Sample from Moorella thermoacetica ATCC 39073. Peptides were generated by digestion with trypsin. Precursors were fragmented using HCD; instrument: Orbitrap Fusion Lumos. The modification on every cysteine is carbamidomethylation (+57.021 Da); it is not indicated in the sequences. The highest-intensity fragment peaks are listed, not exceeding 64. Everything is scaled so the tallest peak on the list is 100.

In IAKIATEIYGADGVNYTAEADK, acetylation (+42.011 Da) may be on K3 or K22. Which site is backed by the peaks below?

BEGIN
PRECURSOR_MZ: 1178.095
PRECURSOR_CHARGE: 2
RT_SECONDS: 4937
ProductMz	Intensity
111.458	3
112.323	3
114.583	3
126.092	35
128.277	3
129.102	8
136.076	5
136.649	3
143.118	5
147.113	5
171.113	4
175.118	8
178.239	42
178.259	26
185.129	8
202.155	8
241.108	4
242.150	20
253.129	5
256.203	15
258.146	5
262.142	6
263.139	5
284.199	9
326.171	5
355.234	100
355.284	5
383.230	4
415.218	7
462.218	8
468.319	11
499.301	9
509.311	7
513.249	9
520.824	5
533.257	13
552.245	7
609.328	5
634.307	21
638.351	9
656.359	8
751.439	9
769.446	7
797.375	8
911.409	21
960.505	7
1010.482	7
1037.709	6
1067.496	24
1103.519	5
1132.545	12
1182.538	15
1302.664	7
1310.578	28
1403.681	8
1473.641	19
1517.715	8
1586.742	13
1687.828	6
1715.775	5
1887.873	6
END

Placement on K3 fits b3 at 355.234, y10 at 1067.496 and y13 at 1310.578; placement on K22 does not. Modified at K3: IAK(+42.01)IATEIYGADGVNYTAEADK.

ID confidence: good
Peak annotations: Imm-K(ac)-NH3 126.092, y1-H2O 129.102, Imm-Y 136.076, Imm-K(ac) 143.118, y1 147.113, b2 185.129, int AK(+42.01) 242.150, int K(+42.01)I-CO 256.203, y2 262.142, int K(+42.01)I 284.199, b3 355.234, int IATE 415.218, y4 462.218, b4 468.319, y5 533.257, y6 634.307, b7-H2O 751.439, b7 769.446, y7 797.375, y8 911.409, y9 1010.482, y10 1067.496, y11 1182.538, y13 1310.578, y14 1473.641, y15 1586.742, y16 1715.775, y18 1887.873